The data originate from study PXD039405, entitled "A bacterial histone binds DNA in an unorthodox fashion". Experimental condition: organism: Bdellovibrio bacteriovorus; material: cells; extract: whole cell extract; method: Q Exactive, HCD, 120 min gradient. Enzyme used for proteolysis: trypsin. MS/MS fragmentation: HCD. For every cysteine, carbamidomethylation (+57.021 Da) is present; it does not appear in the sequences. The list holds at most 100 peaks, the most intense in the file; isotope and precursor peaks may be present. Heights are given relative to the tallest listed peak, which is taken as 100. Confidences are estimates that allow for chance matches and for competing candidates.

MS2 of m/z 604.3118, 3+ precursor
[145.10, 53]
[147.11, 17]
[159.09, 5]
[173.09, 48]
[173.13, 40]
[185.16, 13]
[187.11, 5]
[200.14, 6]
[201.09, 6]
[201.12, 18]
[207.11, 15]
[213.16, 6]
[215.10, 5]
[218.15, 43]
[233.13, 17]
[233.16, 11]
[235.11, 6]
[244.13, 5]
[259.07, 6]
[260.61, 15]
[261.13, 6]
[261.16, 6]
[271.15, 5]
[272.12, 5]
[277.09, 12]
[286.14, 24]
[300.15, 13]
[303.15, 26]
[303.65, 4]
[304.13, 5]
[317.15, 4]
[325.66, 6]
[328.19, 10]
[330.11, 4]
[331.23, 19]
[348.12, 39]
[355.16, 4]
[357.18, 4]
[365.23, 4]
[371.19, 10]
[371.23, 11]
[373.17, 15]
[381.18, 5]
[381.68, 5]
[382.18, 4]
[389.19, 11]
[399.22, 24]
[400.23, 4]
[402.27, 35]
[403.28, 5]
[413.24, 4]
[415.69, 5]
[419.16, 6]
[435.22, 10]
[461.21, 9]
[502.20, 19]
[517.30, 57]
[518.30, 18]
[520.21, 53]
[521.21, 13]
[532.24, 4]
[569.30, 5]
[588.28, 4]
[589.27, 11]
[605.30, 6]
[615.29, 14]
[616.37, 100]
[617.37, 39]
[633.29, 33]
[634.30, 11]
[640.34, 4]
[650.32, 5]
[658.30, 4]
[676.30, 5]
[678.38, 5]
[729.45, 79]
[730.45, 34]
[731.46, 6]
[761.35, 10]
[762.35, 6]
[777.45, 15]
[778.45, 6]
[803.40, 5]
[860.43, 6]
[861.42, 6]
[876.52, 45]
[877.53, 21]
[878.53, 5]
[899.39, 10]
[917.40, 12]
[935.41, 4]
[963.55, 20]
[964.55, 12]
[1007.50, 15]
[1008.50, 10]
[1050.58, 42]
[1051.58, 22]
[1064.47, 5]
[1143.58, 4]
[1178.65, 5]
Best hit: TAAEM(ox)IQSSFLVDAIAK [99%]
Mods: oxidation on M5
Molecular formula: C79H131N19O27S
Error: -2.6 ppm
Explained intensity: 81%
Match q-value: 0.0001
Protein match: Trigger factor (tig, Q6MH01)
Residues: 347-363
Organism: Bdellovibrio bacteriovorus
Order not shown by the fragments: T1-A2
Assigned peaks:
y1 +K	147.11
y2 +A	218.15
y3 +I	331.23
y4 +A	402.27
y5 +D	517.30
y6 +V	616.37
y7 +L	729.45
y7 2+	365.23
y8 +F	876.52
y9 +S	963.55
y10 +S	1050.58
y11 +Q	1178.65
b2 +TA	173.09
b3 +A	244.13
b4 +E	373.17
b5 +M(ox)	520.21
b6 +I	633.29
b7 +Q	761.35
b9 +SS	935.41
y2-H2O	200.14
y2-NH3	201.12
b4-H2O	355.16
b5-H2O	502.20
b6-CH4SO	569.30
b9-H2O	917.40
b10-H2O	1064.47
a2	145.10
int. LV-CO	185.16
int. VD-CO	187.11
int. AE	201.09
int. SF-CO	207.11
int. LV	213.16
int. VD	215.10
int. M(ox)I-CO	233.13
int. FL-CO	233.16
int. SF	235.11
int. EM(ox)-H2O	259.07
int. M(ox)I	261.13
int. FL	261.16
int. AAE	272.12
int. EM(ox)	277.09
int. VDA	286.14
int. DAI	300.15
int. LVD	328.19
int. AEM(ox)-H2O	330.11
int. AEM(ox)	348.12
int. DAIA	371.19
int. M(ox)IQ	389.19
int. LVDA	399.22
int. AAEM(ox)	419.16
int. SSFL	435.22
int. AEM(ox)I	461.21
int. LVDA isotope	400.23
y4 isotope	403.28
y5 isotope	518.30
b5 isotope	521.21
y6 isotope	617.37
b6 isotope	634.30
y7 isotope	730.45
y7 2nd isotope	731.46
b7 isotope	762.35
y8 isotope	877.53
y8 2nd isotope	878.53
y9 isotope	964.55
y10 isotope	1051.58